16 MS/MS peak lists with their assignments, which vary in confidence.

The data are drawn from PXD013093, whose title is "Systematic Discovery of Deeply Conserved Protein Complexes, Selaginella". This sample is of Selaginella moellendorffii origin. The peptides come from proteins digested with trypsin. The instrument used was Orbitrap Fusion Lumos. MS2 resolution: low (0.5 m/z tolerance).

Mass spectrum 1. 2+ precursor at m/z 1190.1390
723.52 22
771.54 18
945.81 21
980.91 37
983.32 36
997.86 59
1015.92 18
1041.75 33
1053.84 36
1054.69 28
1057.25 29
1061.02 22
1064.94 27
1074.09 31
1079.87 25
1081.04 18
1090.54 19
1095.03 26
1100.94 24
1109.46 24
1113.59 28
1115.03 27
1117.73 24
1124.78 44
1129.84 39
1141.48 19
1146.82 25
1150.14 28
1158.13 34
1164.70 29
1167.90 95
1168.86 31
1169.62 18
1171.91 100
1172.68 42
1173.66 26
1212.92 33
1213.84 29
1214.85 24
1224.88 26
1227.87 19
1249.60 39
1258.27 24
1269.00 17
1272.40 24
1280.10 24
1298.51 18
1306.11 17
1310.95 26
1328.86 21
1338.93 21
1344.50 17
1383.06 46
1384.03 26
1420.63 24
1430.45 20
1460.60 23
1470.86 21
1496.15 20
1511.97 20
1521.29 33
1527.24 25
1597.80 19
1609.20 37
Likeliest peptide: no confident match

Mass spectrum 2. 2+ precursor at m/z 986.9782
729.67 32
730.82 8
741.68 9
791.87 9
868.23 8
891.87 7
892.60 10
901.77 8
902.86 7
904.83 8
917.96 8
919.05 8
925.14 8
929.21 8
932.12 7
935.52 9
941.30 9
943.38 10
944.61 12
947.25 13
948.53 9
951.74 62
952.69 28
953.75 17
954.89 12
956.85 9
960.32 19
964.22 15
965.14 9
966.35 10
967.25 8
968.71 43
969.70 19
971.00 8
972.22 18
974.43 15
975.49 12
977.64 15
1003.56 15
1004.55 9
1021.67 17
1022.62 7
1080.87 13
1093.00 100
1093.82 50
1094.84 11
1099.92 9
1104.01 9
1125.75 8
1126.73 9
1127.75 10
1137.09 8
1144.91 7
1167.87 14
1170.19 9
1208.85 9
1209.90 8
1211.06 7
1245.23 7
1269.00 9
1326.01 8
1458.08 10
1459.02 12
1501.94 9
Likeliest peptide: GEVFAEATSEPGLTFM[+15.9949]AAK with an M+1 precursor (prob. 0.30)
Identified fragments: y9 = 951.74, y10 +E = 1080.87, y11 +S = 1167.87, y12 +T = 1269.00, b9 = 892.60, b10 +E = 1021.67, b10-18 = 1003.56, precursor-18^2+ = 977.64, y9 isotope = 952.69, b10-18 isotope = 1004.55, b10 isotope = 1022.62

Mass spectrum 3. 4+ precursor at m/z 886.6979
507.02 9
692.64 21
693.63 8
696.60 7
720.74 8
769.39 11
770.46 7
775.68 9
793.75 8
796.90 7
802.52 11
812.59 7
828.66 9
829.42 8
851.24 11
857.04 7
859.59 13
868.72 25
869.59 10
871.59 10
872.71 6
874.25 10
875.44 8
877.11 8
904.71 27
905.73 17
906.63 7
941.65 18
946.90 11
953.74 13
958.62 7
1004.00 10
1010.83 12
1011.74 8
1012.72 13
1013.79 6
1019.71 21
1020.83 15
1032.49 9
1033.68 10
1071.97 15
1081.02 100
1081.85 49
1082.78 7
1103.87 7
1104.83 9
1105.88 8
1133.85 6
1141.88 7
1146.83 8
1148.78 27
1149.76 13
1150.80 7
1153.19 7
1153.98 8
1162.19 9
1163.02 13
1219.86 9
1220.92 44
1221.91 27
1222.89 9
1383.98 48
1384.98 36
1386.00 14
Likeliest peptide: IAGGPLGEVTDPIYPGGSFDPLGLAEDPEAFAELK with an M+1 precursor (prob. 0.60)
Identified fragments: y8 = 904.71, y9 +D = 1019.71, y10 +E = 1148.78, y11 +A = 1219.86, y20^2+ = 1032.49, y21^2+ +P = 1081.02, y22^2+ +Y = 1162.19, b11 = 1010.83, b13 +PI = 1220.92, b14 +Y = 1383.98, b24^2+ = 1163.02, y8 isotope = 905.73, b11 isotope = 1011.74, y9 isotope = 1020.83, y10 isotope = 1149.76, b13 isotope = 1221.91, b14 isotope = 1384.98

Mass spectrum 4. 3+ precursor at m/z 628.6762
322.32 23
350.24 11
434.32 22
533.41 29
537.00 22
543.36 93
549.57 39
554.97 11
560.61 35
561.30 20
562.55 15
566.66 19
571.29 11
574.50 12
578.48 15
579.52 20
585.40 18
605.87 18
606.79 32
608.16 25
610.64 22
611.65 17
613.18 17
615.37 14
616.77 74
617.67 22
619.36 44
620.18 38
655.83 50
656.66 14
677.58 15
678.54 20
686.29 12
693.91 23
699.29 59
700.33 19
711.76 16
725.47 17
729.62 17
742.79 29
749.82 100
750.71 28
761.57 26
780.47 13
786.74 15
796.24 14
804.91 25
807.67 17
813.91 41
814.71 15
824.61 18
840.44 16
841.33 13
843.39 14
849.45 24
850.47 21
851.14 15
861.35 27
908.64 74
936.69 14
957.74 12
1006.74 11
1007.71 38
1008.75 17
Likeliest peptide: DAAQTSVLPLPHMYVIK with an M+1 precursor (prob. 0.98)
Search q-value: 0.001
Identified fragments: y9^2+ = 549.57, y10^2+ +L = 605.87, y11^2+ +V = 655.83, y12^2+ +S = 699.29, y13^2+ +T = 749.82, y14^2+ +Q = 813.91, b12-18^2+ = 606.79

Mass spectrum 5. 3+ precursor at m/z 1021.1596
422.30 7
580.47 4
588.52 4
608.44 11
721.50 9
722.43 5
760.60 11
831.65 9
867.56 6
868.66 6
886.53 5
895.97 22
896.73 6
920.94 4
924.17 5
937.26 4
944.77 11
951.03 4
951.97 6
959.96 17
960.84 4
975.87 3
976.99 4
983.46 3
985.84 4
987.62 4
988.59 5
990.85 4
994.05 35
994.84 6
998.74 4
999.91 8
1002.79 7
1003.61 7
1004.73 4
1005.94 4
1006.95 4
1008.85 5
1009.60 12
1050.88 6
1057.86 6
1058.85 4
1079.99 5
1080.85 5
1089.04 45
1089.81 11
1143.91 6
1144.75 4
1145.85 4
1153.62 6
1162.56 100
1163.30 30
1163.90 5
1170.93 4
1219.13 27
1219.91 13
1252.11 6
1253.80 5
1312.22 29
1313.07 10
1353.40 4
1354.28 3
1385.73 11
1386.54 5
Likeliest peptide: QYM[+15.9949]WLFEEQ[+0.9840]PVMEYLILAGDHLYR (prob. 0.90)
Protein match: Glucose-1-phosphate adenylyltransferase (SELMODRAFT_115472, D8SER8)
Protein positions: 134-157
Identified fragments: y4 = 588.52, y6 +GD = 760.60, y7 +A = 831.65, y8 +L = 944.77, y9 +I = 1057.86, y10 +L = 1170.93, y15^2+ = 895.97, y16^2+ +Q[+0.9840] = 959.96, y18^2+ +EE = 1089.04, y19^2+ +F = 1162.56, y20^2+ +L = 1219.13, y21^2+ +W = 1312.22, y22^2+ +M[+15.9949] = 1385.73, b3-17 = 422.30, b4-17 = 608.44, b5-17 = 721.50, b6-18 = 867.56, b15-18^2+ = 994.05, b5-17 isotope = 722.43, y9 isotope = 1058.85

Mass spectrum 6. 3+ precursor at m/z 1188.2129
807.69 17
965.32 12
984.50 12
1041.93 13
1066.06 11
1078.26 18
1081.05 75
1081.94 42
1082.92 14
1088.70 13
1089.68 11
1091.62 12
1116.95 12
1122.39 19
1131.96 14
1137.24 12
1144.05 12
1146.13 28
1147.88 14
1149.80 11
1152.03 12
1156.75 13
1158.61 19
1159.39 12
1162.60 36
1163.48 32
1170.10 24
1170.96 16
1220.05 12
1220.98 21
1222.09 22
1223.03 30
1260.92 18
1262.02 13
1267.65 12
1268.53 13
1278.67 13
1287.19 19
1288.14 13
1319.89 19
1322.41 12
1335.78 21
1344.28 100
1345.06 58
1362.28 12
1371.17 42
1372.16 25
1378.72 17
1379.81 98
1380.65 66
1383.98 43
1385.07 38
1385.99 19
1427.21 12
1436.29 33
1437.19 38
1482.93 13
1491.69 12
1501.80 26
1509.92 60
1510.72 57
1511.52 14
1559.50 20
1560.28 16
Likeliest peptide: YPEVIDFYEYYTGQ[+0.9840]M[+15.9949]EAWDGPALLLFSDGR (prob. 0.30); else YPEVIDFYEYYTGQM[+15.9949]EAWDGPALLLFSDGR with an M+1 precursor (prob. 0.10)
A deamidated peptide is hard to tell from a heavier isotope of the unmodified one.
Identified fragments for the first candidate: y10 = 1088.70, y20^2+ = 1122.39, y22^2+ +EY = 1268.53, b18^2+ = 1152.03, b23^2+ = 1378.72, b25^2+ +LL = 1491.69, y10 isotope = 1089.68

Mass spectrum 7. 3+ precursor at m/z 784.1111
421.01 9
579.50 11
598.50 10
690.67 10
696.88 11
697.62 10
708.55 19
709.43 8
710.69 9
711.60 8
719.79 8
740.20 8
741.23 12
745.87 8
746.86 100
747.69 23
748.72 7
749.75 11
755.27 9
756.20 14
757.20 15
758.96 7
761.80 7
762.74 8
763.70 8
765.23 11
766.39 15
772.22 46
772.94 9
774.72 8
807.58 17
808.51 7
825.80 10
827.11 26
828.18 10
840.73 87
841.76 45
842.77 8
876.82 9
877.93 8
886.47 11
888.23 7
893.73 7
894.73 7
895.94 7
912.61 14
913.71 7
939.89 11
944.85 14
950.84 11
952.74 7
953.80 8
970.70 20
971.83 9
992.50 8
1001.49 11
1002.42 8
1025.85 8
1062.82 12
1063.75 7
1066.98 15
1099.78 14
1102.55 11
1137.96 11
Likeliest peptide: AWINIISNPVNSTVPIAAEVLK with an M+1 precursor (prob. 0.30)
Identified fragments: y8 = 840.73, y8^2+ = 421.01, y9 +V = 939.89, y14^2+ = 719.79, y17^2+ +ISN = 876.82, b5 = 598.50, b8 +ISN = 912.61, b21^2+ = 1102.55, b14-18^2+ = 746.86, y8 isotope = 841.76, b8 isotope = 913.71

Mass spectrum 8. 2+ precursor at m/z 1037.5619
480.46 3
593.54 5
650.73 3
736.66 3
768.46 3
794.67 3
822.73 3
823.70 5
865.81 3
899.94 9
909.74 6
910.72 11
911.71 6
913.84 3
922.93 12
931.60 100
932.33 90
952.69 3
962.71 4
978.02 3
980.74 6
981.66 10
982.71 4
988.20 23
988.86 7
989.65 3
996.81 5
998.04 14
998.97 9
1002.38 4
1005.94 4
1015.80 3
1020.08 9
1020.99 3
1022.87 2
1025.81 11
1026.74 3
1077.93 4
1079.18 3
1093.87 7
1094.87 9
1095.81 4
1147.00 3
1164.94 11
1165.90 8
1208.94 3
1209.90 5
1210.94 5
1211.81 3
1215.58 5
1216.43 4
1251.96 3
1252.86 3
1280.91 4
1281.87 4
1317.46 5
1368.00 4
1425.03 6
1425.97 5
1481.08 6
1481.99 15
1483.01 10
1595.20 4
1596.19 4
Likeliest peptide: VLPGLIGGSADLASSN[+0.9840]M[+15.9949]TLLK (prob. 0.90)
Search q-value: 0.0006
Identified fragments: y6 = 736.66, y7 +S = 823.70, y8 +S = 910.72, y9 +A = 981.66, y10 +L = 1094.87, y11 +D = 1209.90, y12 +A = 1280.91, y13 +S = 1368.00, y14 +G = 1425.03, y15 +G = 1481.99, y19^2+ = 931.60, y20^2+ +L = 988.20, b5 = 480.46, b6 +I = 593.54, b7 +G = 650.73, b9 +GS = 794.67, b10 +A = 865.81, b11 +D = 980.74, b12 +L = 1093.87, b13 +A = 1164.94, b14 +S = 1251.96, y19-18^2+ = 922.93, b11-18 = 962.71, b13-18 = 1147.00, y8 isotope = 911.71, y9 isotope = 982.71, y10 isotope = 1095.81, b13 isotope = 1165.90, y15 isotope = 1483.01

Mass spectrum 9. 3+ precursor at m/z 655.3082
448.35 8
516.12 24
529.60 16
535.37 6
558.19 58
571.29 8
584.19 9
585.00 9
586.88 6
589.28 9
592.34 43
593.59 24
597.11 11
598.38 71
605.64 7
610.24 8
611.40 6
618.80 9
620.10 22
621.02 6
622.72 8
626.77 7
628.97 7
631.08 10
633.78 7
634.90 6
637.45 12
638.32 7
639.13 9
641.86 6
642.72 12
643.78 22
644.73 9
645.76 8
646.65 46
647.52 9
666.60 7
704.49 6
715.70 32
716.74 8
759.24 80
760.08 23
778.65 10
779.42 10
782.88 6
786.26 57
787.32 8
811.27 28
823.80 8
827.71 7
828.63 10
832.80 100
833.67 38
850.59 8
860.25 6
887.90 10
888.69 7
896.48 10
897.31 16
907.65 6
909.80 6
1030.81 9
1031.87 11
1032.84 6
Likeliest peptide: TAQFSEDAGPM[+15.9949]AHPVRPH (prob. 0.98)
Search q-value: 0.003
Identified fragments: y9^2+ = 529.60, y10^2+ +G = 558.19, y11^2+ +A = 593.59, y13^2+ +ED = 715.70, y14^2+ +S = 759.24, y15^2+ +F = 832.80, y16^3+ +Q = 598.38, b4 = 448.35, b5 +S = 535.37, b7 +ED = 779.42, b15^2+ = 778.65

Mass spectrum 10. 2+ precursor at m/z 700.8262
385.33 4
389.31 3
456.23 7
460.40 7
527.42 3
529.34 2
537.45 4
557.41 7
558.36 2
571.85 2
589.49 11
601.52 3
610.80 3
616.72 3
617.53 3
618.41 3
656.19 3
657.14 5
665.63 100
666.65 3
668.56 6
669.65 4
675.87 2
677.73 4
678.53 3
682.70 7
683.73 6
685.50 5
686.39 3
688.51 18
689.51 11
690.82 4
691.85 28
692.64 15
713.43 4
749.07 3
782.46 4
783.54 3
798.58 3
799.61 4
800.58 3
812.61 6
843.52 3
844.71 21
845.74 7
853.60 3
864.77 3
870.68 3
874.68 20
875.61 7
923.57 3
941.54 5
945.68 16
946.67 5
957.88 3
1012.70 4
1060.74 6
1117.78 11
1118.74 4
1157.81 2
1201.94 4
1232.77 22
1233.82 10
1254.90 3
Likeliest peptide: APN[+0.9840]GDAWVEAGGQK (prob. 0.95)
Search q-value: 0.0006
Identified fragments: y4 = 389.31, y5 +A = 460.40, y6 +E = 589.49, y7 +V = 688.51, y8 +W = 874.68, y9 +A = 945.68, y10 +D = 1060.74, y11 +G = 1117.78, y12 +N[+0.9840] = 1232.77, y13^2+ +P = 665.63, b6 = 527.42, b7 +W = 713.43, b8 +V = 812.61, b9 +E = 941.54, b10 +A = 1012.70, b9-18 = 923.57, a7 = 685.50, precursor-18^2+ = 691.85, y8 isotope = 875.61, y9 isotope = 946.67, y11 isotope = 1118.74, y12 isotope = 1233.82

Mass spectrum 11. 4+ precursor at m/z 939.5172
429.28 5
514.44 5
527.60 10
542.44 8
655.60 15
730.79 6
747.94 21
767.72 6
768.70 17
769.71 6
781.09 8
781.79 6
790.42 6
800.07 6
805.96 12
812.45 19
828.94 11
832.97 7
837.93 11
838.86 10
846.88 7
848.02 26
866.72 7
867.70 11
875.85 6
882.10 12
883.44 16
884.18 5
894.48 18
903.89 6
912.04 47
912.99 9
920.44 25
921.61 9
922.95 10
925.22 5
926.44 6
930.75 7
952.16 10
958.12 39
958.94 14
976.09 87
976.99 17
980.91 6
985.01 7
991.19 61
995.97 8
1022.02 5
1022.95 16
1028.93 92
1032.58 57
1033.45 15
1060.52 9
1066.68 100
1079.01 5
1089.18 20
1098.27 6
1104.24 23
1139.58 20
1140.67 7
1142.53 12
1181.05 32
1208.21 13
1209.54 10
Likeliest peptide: QSDDIILVIDEVHTLIGAGAAEGAIDAAN[+0.9840]ILKPALAR (prob. 0.90)
Identified fragments: y6 = 655.60, y7 +L = 768.70, y15^2+ = 747.94, y16^2+ +E = 812.45, y17^2+ +A = 848.02, y18^2+ +A = 883.44, y19^2+ +G = 912.04, y21^2+ +GA = 976.09, y22^2+ +I = 1032.58, y23^2+ +L = 1089.18, y24^2+ +T = 1139.58, y25^2+ +H = 1208.21, y25^3+ = 805.96, y27^3+ +EV = 882.10, y28^3+ +D = 920.44, y30^3+ +VI = 991.19, y31^3+ +L = 1028.93, y33^3+ +II = 1104.24, y34^3+ +D = 1142.53, y35^3+ +D = 1181.05, b21^2+ = 1066.68, b20-18^2+ = 1022.02, y29^3+ or b18-18^2+ = 958.12, y7 isotope = 769.71

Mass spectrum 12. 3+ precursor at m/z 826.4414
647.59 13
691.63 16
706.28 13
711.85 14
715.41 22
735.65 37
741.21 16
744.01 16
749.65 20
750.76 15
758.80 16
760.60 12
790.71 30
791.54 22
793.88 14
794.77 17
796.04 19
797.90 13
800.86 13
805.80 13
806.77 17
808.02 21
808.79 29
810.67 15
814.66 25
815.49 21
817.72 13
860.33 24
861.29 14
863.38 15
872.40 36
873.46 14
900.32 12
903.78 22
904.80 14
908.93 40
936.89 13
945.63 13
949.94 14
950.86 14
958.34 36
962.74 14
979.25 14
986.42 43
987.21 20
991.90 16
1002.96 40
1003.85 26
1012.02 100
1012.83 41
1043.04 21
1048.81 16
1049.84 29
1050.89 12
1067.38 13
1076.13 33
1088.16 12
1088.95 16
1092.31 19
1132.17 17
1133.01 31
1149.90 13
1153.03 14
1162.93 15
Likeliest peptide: THNPLSVELGPGILSNIFDGIQR (prob. 0.99)
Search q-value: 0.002
Identified fragments: y6 = 735.65, y8 +NI = 962.74, y9 +S = 1049.84, y10 +L = 1162.93, y15^2+ = 800.86, y18^2+ +SVE = 958.34, b10 = 1048.81, b15^2+ = 758.80, b17^2+ +NI = 872.40, b18^2+ or y8-17 = 945.63, y9 isotope = 1050.89

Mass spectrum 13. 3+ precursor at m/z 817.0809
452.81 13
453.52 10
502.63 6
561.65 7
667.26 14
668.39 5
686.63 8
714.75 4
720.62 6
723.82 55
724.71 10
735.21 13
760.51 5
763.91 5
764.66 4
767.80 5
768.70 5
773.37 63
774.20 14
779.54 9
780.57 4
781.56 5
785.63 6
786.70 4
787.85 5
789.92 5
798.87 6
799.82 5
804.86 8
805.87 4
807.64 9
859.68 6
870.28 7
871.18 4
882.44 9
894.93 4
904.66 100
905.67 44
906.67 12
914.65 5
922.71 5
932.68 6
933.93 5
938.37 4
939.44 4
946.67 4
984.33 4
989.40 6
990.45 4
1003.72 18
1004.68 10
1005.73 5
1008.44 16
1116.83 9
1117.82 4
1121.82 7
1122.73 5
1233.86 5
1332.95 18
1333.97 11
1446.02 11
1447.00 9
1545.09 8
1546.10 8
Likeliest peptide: LGSEVTVVEFGDVIVPSMDAEVR with an M+1 precursor (prob. 0.90)
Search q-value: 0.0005
Identified fragments: y6 = 720.62, y7 +S = 807.64, y8 +P = 904.66, y8^2+ = 452.81, y9 +V = 1003.72, y9^2+ = 502.63, y10 +I = 1116.83, b7 = 686.63, b8 +V = 785.63, b9 +E = 914.65, b12 +FGD = 1233.86, b13 +V = 1332.95, b13^2+ = 667.26, b14 +I = 1446.02, b14^2+ = 723.82, b15 +V = 1545.09, b15^2+ = 773.37, b14-18^2+ = 714.75, y8 isotope = 905.67, y9 isotope = 1004.68, y10 isotope = 1117.82, b13 isotope = 1333.97, b14 isotope = 1447.00, b15 isotope = 1546.10

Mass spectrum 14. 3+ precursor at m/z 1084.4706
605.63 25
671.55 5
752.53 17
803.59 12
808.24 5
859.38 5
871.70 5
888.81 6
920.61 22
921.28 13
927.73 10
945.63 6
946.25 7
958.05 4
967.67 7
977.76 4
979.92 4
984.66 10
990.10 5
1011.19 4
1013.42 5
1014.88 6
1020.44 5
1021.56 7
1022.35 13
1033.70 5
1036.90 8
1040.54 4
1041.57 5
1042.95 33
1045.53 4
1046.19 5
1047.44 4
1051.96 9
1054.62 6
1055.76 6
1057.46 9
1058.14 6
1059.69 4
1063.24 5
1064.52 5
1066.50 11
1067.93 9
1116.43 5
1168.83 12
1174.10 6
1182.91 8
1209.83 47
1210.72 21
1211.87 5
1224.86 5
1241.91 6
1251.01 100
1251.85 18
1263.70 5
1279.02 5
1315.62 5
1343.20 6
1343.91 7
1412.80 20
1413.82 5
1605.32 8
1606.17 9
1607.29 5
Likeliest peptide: M[+15.9949]YQGAGGAPGDM[+31.9898]PMPGAGAGGYPGAGGGGAGAGAGAGPK (prob. 0.25); else M[+15.9949]YQGAGGAPGDMPM[+31.9898]PGAGAGGYPGAGGGGAGAGAGAGPK (prob. 0.10)
These differ only in where the modification sits.
Identified fragments for the first candidate: y13 = 927.73, y14 +G = 984.66, y17 +PGA = 1209.83, y17^2+ = 605.63, y22^2+ = 808.24, y25^2+ +PGA = 920.61, y28^2+ +M[+31.9898]PM = 1116.43, y31^2+ +PGD = 1251.01, y34^2+ +GGA = 1343.20, b8 = 752.53, b11 +PGD = 1021.56, b22^2+ = 1022.35, y14-17 = 967.67, b13-18 = 1263.70, y17 isotope = 1210.72

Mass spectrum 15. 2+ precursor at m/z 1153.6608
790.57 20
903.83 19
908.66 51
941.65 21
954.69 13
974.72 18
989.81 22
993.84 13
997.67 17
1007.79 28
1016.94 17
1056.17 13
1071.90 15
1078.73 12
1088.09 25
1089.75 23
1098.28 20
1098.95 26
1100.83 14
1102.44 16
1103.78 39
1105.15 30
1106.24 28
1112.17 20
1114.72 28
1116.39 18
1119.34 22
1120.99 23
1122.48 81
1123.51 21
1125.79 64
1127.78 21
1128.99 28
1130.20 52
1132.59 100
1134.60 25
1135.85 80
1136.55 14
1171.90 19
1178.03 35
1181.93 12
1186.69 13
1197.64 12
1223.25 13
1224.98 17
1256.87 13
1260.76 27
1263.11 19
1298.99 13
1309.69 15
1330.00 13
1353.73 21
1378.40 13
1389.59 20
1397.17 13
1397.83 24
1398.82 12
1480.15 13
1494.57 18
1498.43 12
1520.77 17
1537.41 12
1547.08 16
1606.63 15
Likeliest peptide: unassigned

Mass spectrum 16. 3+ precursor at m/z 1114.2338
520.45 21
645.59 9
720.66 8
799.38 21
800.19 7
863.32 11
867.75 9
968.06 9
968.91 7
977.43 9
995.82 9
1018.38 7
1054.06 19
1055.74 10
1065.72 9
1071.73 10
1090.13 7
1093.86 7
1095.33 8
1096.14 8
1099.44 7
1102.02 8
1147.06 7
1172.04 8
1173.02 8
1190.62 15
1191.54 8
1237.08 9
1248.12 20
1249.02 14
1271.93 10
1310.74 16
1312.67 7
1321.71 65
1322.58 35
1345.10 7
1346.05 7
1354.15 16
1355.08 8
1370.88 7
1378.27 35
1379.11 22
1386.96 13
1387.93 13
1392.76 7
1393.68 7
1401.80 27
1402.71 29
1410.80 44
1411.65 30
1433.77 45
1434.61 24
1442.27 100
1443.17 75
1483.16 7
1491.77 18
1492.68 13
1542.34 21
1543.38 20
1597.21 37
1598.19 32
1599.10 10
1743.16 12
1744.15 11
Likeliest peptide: GAQTVQIFDSWATHLSPIDFEQ[+0.9840]FSLPYLK with an M+1 precursor (prob. 0.40)
Identified fragments: y4 = 520.45, y6 +SL = 720.66, y7 +F = 867.75, y11 = 1387.93, y18^2+ = 1054.06, y19^2+ +W = 1147.06, y20^2+ +S = 1190.62, y21^2+ +D = 1248.12, y22^2+ +F = 1321.71, y23^2+ +I = 1378.27, y24^2+ +Q = 1442.27, y25^2+ +V = 1491.77, y26^2+ +T = 1542.34, y28^3+ +AQ = 1095.33, b16 = 1743.16, b18^2+ +PI = 977.43, b22^2+ = 1237.08, b23^2+ +F = 1310.74, b24^2+ +S = 1354.15, b25^2+ +L = 1410.80, b28^2+ +PYL = 1597.21, y11-17 = 1370.88, y22-18^2+ = 1312.67, b16-18^2+ = 863.32, b25-18^2+ = 1401.80, y16^2+ or b18-18^2+ = 968.06, b16 isotope = 1744.15